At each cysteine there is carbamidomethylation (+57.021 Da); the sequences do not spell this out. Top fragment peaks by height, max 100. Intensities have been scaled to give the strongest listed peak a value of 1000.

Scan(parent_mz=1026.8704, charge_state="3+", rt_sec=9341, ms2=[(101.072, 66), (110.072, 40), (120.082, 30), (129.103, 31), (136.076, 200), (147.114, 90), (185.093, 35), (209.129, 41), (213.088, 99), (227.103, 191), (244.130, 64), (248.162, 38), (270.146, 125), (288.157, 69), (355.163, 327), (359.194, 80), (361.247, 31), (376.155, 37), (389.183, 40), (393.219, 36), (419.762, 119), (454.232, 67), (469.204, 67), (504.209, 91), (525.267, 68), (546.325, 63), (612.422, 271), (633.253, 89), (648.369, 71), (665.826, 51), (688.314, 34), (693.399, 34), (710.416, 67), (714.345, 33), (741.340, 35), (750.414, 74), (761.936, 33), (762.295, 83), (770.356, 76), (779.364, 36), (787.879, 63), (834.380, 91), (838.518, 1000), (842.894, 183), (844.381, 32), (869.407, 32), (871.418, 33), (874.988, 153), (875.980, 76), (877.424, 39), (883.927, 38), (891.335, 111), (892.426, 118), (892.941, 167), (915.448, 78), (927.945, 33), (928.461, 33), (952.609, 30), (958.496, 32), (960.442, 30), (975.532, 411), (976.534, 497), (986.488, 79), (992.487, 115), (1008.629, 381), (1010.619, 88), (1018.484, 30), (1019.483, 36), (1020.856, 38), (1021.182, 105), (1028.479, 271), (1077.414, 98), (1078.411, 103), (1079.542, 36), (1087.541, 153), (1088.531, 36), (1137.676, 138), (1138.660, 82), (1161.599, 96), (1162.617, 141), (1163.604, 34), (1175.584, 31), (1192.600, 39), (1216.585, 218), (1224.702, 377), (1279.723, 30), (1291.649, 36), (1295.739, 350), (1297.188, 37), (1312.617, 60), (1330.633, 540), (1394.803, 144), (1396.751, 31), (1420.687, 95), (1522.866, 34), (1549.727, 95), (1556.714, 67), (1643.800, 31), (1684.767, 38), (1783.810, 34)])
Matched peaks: y7 (838.518) | b13 (1330.633) | y9 (1008.629) | y11 (1224.702) | y12 (1295.739) | int PEQ (355.163) | y5 (612.422) | b12 (1216.585) | int PE (227.103) | b16^2+ (842.894) | y16^2+ (874.988) | b11 (1087.541) | y13 (1394.803) | y10 (1137.676) | b3-H2O (270.146) | y7^2+ (419.762) | b17^2+ (892.426) | precursor-NH3^3+ (1021.182) | b16-NH3^2+ (834.380) | y1 (147.114) | b4 (359.194) | b10 (986.488) | b9 (915.448) | b15-NH3^2+ (770.356) | y12^2+ (648.369) | b3 (288.157) | int PEQVA (525.267) | int NPEQ (469.204) | int PEQV (454.232) | b15 (1556.714) | immonium Q (101.072) | b13-H2O (1312.617) | b13^2+ (665.826) | b17-NH3^2+ (883.927) | precursor-H2O^3+ (1020.856) | b16 (1684.767) | b8-H2O (741.340) | y14 (1522.866) | b7 (688.314) | b14^2+ (714.345) | b18^2+ (927.945) | y14^2+ (761.936) | a10 (958.496) | y1-H2O (129.103)
Possible peptides:
  SSLAEEAARATENPEQVASEGLPEPVLRK (prob. 99%)
Modified residues: none | Theoretical neutral mass: 3077.5629 Da | Precursor mass error: +8.6 ppm | Backbone bonds with an ion: 18 of 28 | Protein's organism: Homo sapiens | Precursor neutral mass: 3077.589 Da

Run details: The material is from Homo sapiens. Sample details: method: Q Exactive, LC-MS/MS. For these spectra the fragmentation method was HCD.